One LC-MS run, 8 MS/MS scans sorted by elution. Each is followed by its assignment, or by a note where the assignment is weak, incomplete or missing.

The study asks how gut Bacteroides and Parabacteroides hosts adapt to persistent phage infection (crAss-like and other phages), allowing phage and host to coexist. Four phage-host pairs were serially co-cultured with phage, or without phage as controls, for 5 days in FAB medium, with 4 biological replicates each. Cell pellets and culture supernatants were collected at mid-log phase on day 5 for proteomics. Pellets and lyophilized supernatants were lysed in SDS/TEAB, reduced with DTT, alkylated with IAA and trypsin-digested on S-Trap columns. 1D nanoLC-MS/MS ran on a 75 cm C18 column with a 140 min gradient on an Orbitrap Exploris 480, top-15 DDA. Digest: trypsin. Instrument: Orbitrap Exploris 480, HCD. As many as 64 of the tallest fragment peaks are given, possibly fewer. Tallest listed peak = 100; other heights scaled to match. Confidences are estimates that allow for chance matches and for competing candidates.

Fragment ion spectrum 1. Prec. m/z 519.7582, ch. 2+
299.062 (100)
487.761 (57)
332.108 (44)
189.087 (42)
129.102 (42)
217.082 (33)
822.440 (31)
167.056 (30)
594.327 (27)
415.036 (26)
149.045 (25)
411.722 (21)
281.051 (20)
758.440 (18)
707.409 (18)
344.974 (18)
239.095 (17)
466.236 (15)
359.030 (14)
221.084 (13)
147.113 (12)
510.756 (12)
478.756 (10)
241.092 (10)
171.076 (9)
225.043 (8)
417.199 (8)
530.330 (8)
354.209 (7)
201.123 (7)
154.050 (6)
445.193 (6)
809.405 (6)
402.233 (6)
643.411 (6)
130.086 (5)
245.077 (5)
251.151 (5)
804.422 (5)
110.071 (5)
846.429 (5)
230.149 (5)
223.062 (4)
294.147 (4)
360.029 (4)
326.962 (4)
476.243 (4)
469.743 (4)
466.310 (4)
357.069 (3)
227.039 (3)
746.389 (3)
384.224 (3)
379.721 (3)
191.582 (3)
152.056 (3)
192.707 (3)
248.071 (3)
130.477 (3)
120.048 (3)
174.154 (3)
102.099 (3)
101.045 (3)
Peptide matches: {"SEDIKTAM[Oxidation]K": "secure"}
Calculated monoisotopic mass: 1037.5063 Da
Share of listed intensity explained: 52%
Bond coverage: 7 of 8
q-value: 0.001
Residues the ladder does not order: T6-A7
Matched peaks:
299.062 (100) none
487.761 (57) prec-CH4SO++
332.108 (44) b3
189.087 (42) a2
129.102 (42) y1-H2O
217.082 (33) b2
822.440 (31) y7
167.056 (30) none
594.327 (27) y5
415.036 (26) none
149.045 (25) none
411.722 (21) y7++
281.051 (20) none
758.440 (18) y7-CH4SO
707.409 (18) y6
344.974 (18) none
239.095 (17) none
466.236 (15) y4
359.030 (14) none
221.084 (13) none
147.113 (12) y1
510.756 (12) prec-H2O++
478.756 (10) none
241.092 (10) none
171.076 (9) none
225.043 (8) none
417.199 (8) a4
530.330 (8) y5-CH4SO
354.209 (7) y6++
201.123 (7) none
154.050 (6) none
445.193 (6) b4
809.405 (6) none
402.233 (6) y4-CH4SO
643.411 (6) y6-CH4SO
130.086 (5) y1-NH3
245.077 (5) none
251.151 (5) none
804.422 (5) y7-H2O
110.071 (5) none
846.429 (5) none
230.149 (5) y2-CH4SO
223.062 (4) none
294.147 (4) y2
360.029 (4) none
326.962 (4) none
476.243 (4) y8++
469.743 (4) none
466.310 (4) none
357.069 (3) none
227.039 (3) none
746.389 (3) none
384.224 (3) none
379.721 (3) y7-CH4SO++
191.582 (3) none
152.056 (3) none
192.707 (3) none
248.071 (3) none
130.477 (3) none
120.048 (3) none
174.154 (3) none
102.099 (3) none
101.045 (3) none

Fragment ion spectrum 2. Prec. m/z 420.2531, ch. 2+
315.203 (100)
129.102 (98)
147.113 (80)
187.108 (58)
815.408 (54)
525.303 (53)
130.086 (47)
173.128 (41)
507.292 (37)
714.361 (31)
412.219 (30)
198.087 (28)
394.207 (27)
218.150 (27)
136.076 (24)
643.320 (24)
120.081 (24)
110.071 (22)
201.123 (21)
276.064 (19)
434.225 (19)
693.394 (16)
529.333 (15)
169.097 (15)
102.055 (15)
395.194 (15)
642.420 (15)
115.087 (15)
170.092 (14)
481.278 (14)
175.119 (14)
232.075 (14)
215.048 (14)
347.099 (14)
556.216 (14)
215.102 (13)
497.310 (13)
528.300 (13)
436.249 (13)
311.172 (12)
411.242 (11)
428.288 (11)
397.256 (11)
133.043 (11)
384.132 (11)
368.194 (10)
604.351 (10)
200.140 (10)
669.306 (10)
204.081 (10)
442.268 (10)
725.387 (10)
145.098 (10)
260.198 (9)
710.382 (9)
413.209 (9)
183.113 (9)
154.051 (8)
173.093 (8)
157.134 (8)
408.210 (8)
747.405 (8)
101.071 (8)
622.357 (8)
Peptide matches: {"QS[Dehydrated]ITIPAK": "probable"}
Calculated monoisotopic mass: 838.4913 Da
Share of listed intensity explained: 53%
Bond coverage: 6 of 7
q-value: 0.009
Residues the ladder does not order: Q1-S2
Matched peaks:
315.203 (100) y3
129.102 (98) y1-H2O
147.113 (80) y1
187.108 (58) none
815.408 (54) none
525.303 (53) b5
130.086 (47) y1-NH3
173.128 (41) none
507.292 (37) b5-H2O
714.361 (31) none
412.219 (30) b4
198.087 (28) b2
394.207 (27) b4-H2O
218.150 (27) y2
136.076 (24) none
643.320 (24) none
120.081 (24) none
110.071 (22) none
201.123 (21) y2-NH3
276.064 (19) none
434.225 (19) none
693.394 (16) b7
529.333 (15) y5
169.097 (15) int PA
102.055 (15) none
395.194 (15) b4-NH3
642.420 (15) y6
115.087 (15) none
170.092 (14) a2
481.278 (14) none
175.119 (14) none
232.075 (14) none
215.048 (14) none
347.099 (14) none
556.216 (14) none
215.102 (13) none
497.310 (13) a5
528.300 (13) none
436.249 (13) none
311.172 (12) b3
411.242 (11) none
428.288 (11) y4
397.256 (11) none
133.043 (11) none
384.132 (11) none
368.194 (10) none
604.351 (10) b6-H2O
200.140 (10) y2-H2O
669.306 (10) none
204.081 (10) none
442.268 (10) none
725.387 (10) none
145.098 (10) none
260.198 (9) none
710.382 (9) none
413.209 (9) none
183.113 (9) int S[Dehydrated]I
154.051 (8) none
173.093 (8) none
157.134 (8) none
408.210 (8) none
747.405 (8) none
101.071 (8) a1
622.357 (8) b6

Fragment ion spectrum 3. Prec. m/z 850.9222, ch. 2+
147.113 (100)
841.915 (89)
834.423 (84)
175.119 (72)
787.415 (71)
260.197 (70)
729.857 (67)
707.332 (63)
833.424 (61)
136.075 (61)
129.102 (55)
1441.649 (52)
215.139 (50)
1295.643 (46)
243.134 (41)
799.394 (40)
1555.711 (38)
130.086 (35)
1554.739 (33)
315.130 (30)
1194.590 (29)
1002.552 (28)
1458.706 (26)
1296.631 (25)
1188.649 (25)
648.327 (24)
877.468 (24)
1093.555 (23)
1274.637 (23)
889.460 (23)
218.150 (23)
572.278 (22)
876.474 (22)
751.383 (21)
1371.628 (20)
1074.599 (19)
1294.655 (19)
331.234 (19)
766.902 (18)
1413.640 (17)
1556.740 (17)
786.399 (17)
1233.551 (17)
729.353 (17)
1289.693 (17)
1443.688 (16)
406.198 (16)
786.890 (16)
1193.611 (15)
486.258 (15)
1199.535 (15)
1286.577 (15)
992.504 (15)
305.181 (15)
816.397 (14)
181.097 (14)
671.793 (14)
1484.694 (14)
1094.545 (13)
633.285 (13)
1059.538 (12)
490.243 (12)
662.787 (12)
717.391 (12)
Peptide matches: {"ELYTTTDC[Carbamidomethyl]RN[Deamidated]SVIK": "favoured", "ELYTTTDC[Carbamidomethyl]RNSVIK as its M+1 isotope": "outside chance"}
Matched peaks under the best match:
147.113 (100) y1
841.915 (89) prec-H2O++
834.423 (84) none
175.119 (72) none
787.415 (71) none
260.197 (70) y2
729.857 (67) y12++
707.332 (63) none
833.424 (61) none
136.075 (61) immonium Y
129.102 (55) y1-H2O
1441.649 (52) b12
215.139 (50) a2
1295.643 (46) y11
243.134 (41) b2
799.394 (40) none
1555.711 (38) none
130.086 (35) y1-NH3
1554.739 (33) b13
315.130 (30) none
1194.590 (29) y10
1002.552 (28) none
1458.706 (26) y12
1296.631 (25) none
1188.649 (25) none
648.327 (24) y11++
877.468 (24) y7
1093.555 (23) y9
1274.637 (23) none
889.460 (23) none
218.150 (23) none
572.278 (22) none
876.474 (22) none
751.383 (21) none
1371.628 (20) none
1074.599 (19) none
1294.655 (19) none
331.234 (19) none
766.902 (18) none
1413.640 (17) a12
1556.740 (17) none
786.399 (17) y13++
1233.551 (17) none
729.353 (17) none
1289.693 (17) none
1443.688 (16) none
406.198 (16) b3
786.890 (16) none
1193.611 (15) none
486.258 (15) none
1199.535 (15) none
1286.577 (15) none
992.504 (15) y8
305.181 (15) none
816.397 (14) none
181.097 (14) none
671.793 (14) b11++
1484.694 (14) none
1094.545 (13) none
633.285 (13) none
1059.538 (12) none
490.243 (12) none
662.787 (12) b11-H2O++
717.391 (12) none

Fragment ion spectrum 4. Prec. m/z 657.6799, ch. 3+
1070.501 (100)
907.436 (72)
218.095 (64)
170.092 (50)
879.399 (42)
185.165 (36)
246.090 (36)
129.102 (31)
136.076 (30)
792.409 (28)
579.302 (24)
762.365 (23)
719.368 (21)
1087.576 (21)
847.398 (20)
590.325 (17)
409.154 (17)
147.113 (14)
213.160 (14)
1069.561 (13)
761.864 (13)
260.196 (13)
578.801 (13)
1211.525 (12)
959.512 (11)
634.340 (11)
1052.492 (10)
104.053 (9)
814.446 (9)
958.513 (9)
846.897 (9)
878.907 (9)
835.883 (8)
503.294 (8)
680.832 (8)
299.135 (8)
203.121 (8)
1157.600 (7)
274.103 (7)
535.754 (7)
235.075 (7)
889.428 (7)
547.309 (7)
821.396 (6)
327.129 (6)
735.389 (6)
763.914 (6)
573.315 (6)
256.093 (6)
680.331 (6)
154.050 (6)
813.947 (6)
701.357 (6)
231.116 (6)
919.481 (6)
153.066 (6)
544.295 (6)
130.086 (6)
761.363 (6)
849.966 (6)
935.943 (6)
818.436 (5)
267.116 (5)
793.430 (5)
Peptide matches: {"GDTAT[Dehydrated]NTLKPATVESGATVR": "outside chance", "GDTATNT[Dehydrated]LKPATVESGATVR": "outside chance"}
Matched peaks under the best match:
1070.501 (100) none
907.436 (72) none
218.095 (64) none
170.092 (50) none
879.399 (42) none
185.165 (36) none
246.090 (36) none
129.102 (31) none
136.076 (30) none
792.409 (28) none
579.302 (24) none
762.365 (23) none
719.368 (21) y7
1087.576 (21) y11
847.398 (20) none
590.325 (17) y6
409.154 (17) none
147.113 (14) none
213.160 (14) none
1069.561 (13) y11-H2O
761.864 (13) none
260.196 (13) none
578.801 (13) none
1211.525 (12) none
959.512 (11) none
634.340 (11) none
1052.492 (10) none
104.053 (9) none
814.446 (9) y16++ M+1
958.513 (9) none
846.897 (9) none
878.907 (9) none
835.883 (8) none
503.294 (8) y5
680.832 (8) none
299.135 (8) none
203.121 (8) none
1157.600 (7) none
274.103 (7) b3
535.754 (7) none
235.075 (7) none
889.428 (7) none
547.309 (7) none
821.396 (6) none
327.129 (6) b4-H2O
735.389 (6) none
763.914 (6) y15-NH3++
573.315 (6) none
256.093 (6) b3-H2O
680.331 (6) none
154.050 (6) none
813.947 (6) y16++
701.357 (6) y7-H2O
231.116 (6) none
919.481 (6) y9
153.066 (6) none
544.295 (6) y11++
130.086 (6) none
761.363 (6) none
849.966 (6) none
935.943 (6) none
818.436 (5) y8
267.116 (5) none
793.430 (5) none

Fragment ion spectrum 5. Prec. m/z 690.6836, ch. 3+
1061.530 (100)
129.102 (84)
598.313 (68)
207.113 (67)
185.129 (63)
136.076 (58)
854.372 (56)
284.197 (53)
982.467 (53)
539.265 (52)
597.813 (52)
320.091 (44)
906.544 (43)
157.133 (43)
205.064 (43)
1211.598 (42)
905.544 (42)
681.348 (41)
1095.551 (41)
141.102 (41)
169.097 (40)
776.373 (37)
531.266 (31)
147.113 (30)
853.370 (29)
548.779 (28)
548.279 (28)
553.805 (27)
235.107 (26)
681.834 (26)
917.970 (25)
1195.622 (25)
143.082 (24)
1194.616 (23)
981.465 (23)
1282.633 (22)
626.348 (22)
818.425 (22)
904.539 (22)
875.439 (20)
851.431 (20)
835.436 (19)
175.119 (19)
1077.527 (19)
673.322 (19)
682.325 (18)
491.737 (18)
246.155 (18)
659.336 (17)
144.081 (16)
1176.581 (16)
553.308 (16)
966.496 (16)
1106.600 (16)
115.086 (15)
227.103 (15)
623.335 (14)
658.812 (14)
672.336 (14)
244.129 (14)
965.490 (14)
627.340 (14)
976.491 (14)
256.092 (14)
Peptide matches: {"AYSIDKSQLSTVNC[Carbamidomethyl]QLNK as its M+1 isotope": "probable"}
Calculated monoisotopic mass: 2068.0259 Da
Share of listed intensity explained: 27%
Bond coverage: 5 of 17
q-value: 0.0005
Residues the ladder does not order: A1-Y2, S3-S10, N13-N17
Matched peaks:
1061.530 (100) none
129.102 (84) y1-H2O
598.313 (68) b11++ M+1
207.113 (67) a2
185.129 (63) none
136.076 (58) immonium Y
854.372 (56) none
284.197 (53) none
982.467 (53) none
539.265 (52) none
597.813 (52) b11++
320.091 (44) none
906.544 (43) none
157.133 (43) none
205.064 (43) none
1211.598 (42) none
905.544 (42) none
681.348 (41) none
1095.551 (41) none
141.102 (41) none
169.097 (40) none
776.373 (37) y6
531.266 (31) none
147.113 (30) y1
853.370 (29) none
548.779 (28) none
548.279 (28) none
553.805 (27) none
235.107 (26) b2
681.834 (26) none
917.970 (25) y16++
1195.622 (25) b11 M+1
143.082 (24) none
1194.616 (23) b11
981.465 (23) none
1282.633 (22) none
626.348 (22) none
818.425 (22) none
904.539 (22) none
875.439 (20) y7
851.431 (20) none
835.436 (19) none
175.119 (19) none
1077.527 (19) none
673.322 (19) none
682.325 (18) none
491.737 (18) none
246.155 (18) none
659.336 (17) none
144.081 (16) none
1176.581 (16) none
553.308 (16) none
966.496 (16) none
1106.600 (16) none
115.086 (15) none
227.103 (15) none
623.335 (14) none
658.812 (14) none
672.336 (14) none
244.129 (14) y2-NH3
965.490 (14) none
627.340 (14) none
976.491 (14) y8
256.092 (14) none

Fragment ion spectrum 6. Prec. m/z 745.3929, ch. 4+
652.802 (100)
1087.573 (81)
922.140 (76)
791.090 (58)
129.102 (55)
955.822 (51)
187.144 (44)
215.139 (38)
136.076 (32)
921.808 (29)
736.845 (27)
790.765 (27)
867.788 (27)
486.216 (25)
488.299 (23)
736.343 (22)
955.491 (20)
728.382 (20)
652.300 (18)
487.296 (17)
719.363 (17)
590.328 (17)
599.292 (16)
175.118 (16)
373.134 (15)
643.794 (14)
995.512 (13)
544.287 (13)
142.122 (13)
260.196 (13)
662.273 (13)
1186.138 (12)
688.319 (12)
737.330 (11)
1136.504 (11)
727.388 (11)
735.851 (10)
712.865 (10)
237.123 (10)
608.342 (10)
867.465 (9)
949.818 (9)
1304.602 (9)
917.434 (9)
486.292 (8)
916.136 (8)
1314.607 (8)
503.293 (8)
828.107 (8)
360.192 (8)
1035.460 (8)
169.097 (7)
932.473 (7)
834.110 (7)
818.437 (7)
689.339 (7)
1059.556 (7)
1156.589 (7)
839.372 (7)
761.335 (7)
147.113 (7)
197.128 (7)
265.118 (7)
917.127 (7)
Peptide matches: {"ITYTEPGVKGDTATN[Deamidated]TLKPATVESGATVR": "favoured", "ITYTEPGVKGDTATNTLKPATVESGATVR as its M+1 isotope": "outside chance"}
Matched peaks under the best match:
652.802 (100) none
1087.573 (81) y11
922.140 (76) y27+++
791.090 (58) y24+++
129.102 (55) none
955.822 (51) y28+++
187.144 (44) a2
215.139 (38) b2
136.076 (32) immonium Y
921.808 (29) none
736.845 (27) none
790.765 (27) none
867.788 (27) y26+++
486.216 (25) none
488.299 (23) none
736.343 (22) none
955.491 (20) none
728.382 (20) none
652.300 (18) none
487.296 (17) none
719.363 (17) y7
590.328 (17) y6
599.292 (16) none
175.118 (16) y1
373.134 (15) none
643.794 (14) none
995.512 (13) y20++
544.287 (13) y11++
142.122 (13) none
260.196 (13) none
662.273 (13) none
1186.138 (12) y24++
688.319 (12) none
737.330 (11) none
1136.504 (11) none
727.388 (11) none
735.851 (10) none
712.865 (10) none
237.123 (10) int TY-CO
608.342 (10) y12++
867.465 (9) none
949.818 (9) none
1304.602 (9) none
917.434 (9) none
486.292 (8) none
916.136 (8) none
1314.607 (8) none
503.293 (8) y5
828.107 (8) none
360.192 (8) y7++
1035.460 (8) none
169.097 (7) int PA
932.473 (7) none
834.110 (7) y25+++
818.437 (7) y8
689.339 (7) none
1059.556 (7) y21++
1156.589 (7) none
839.372 (7) none
761.335 (7) none
147.113 (7) none
197.128 (7) b2-H2O
265.118 (7) int TY
917.127 (7) none

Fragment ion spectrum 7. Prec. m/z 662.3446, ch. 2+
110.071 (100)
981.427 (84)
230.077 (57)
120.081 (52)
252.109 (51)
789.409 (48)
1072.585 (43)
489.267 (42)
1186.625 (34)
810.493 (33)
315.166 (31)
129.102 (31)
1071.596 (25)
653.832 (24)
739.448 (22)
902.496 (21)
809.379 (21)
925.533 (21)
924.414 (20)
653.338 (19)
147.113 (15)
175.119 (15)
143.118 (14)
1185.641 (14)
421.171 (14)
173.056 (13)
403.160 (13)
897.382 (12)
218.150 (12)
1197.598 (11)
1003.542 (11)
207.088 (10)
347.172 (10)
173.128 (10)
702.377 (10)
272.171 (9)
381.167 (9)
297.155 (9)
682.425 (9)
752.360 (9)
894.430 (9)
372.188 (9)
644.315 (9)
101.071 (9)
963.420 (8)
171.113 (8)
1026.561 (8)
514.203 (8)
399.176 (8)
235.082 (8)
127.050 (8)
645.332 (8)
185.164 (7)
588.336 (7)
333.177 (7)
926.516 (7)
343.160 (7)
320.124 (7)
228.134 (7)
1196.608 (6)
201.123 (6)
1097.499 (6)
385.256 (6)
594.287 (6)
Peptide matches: {"HNFN[Deamidated]AGPSILPR": "secure"}
Calculated monoisotopic mass: 1322.6731 Da
Share of listed intensity explained: 38%
Bond coverage: 9 of 11
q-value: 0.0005
Residues the ladder does not order: P7-I9
Matched peaks:
110.071 (100) immonium H
981.427 (84) none
230.077 (57) none
120.081 (52) immonium F
252.109 (51) b2
789.409 (48) none
1072.585 (43) y10
489.267 (42) none
1186.625 (34) y11
810.493 (33) y8
315.166 (31) none
129.102 (31) none
1071.596 (25) none
653.832 (24) prec-NH3++
739.448 (22) y7
902.496 (21) none
809.379 (21) none
925.533 (21) none
924.414 (20) none
653.338 (19) prec-H2O++
147.113 (15) none
175.119 (15) y1
143.118 (14) none
1185.641 (14) none
421.171 (14) none
173.056 (13) none
403.160 (13) none
897.382 (12) none
218.150 (12) none
1197.598 (11) none
1003.542 (11) none
207.088 (10) none
347.172 (10) none
173.128 (10) none
702.377 (10) none
272.171 (9) y2
381.167 (9) b3-H2O
297.155 (9) none
682.425 (9) y6
752.360 (9) none
894.430 (9) none
372.188 (9) none
644.315 (9) none
101.071 (9) none
963.420 (8) none
171.113 (8) none
1026.561 (8) none
514.203 (8) b4
399.176 (8) b3
235.082 (8) b2-NH3
127.050 (8) none
645.332 (8) none
185.164 (7) none
588.336 (7) none
333.177 (7) none
926.516 (7) none
343.160 (7) none
320.124 (7) none
228.134 (7) none
1196.608 (6) none
201.123 (6) none
1097.499 (6) none
385.256 (6) y3
594.287 (6) none

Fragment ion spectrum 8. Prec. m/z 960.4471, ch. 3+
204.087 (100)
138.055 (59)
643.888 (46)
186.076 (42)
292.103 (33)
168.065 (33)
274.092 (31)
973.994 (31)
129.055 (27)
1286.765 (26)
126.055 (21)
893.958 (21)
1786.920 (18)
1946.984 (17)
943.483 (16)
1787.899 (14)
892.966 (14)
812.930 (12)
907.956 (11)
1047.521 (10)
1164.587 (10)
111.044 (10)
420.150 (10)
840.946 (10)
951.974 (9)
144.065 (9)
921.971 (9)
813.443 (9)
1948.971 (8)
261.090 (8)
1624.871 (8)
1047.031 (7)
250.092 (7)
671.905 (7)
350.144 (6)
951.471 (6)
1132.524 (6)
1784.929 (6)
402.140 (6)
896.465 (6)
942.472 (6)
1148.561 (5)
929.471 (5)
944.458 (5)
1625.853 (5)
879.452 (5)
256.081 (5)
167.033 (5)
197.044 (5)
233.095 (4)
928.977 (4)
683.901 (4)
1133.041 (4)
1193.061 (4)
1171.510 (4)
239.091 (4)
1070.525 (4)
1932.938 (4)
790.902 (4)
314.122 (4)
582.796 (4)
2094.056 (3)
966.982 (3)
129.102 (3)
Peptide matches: {"EMVANATGC[Carbamidomethyl]SSIYSGSVPSTPYTKNEK as its M+1 isotope": "uncertain"}
Matched peaks:
204.087 (100) none
138.055 (59) none
643.888 (46) none
186.076 (42) none
292.103 (33) none
168.065 (33) none
274.092 (31) none
973.994 (31) none
129.055 (27) none
1286.765 (26) none
126.055 (21) none
893.958 (21) none
1786.920 (18) none
1946.984 (17) none
943.483 (16) none
1787.899 (14) none
892.966 (14) none
812.930 (12) none
907.956 (11) none
1047.521 (10) none
1164.587 (10) y10
111.044 (10) none
420.150 (10) none
840.946 (10) none
951.974 (9) none
144.065 (9) none
921.971 (9) none
813.443 (9) none
1948.971 (8) none
261.090 (8) b2
1624.871 (8) none
1047.031 (7) none
250.092 (7) none
671.905 (7) none
350.144 (6) none
951.471 (6) none
1132.524 (6) none
1784.929 (6) none
402.140 (6) none
896.465 (6) none
942.472 (6) none
1148.561 (5) none
929.471 (5) y17++
944.458 (5) none
1625.853 (5) none
879.452 (5) y7
256.081 (5) none
167.033 (5) none
197.044 (5) none
233.095 (4) a2
928.977 (4) none
683.901 (4) none
1133.041 (4) none
1193.061 (4) none
1171.510 (4) none
239.091 (4) none
1070.525 (4) none
1932.938 (4) none
790.902 (4) none
314.122 (4) none
582.796 (4) y10++
2094.056 (3) none
966.982 (3) none
129.102 (3) y1-H2O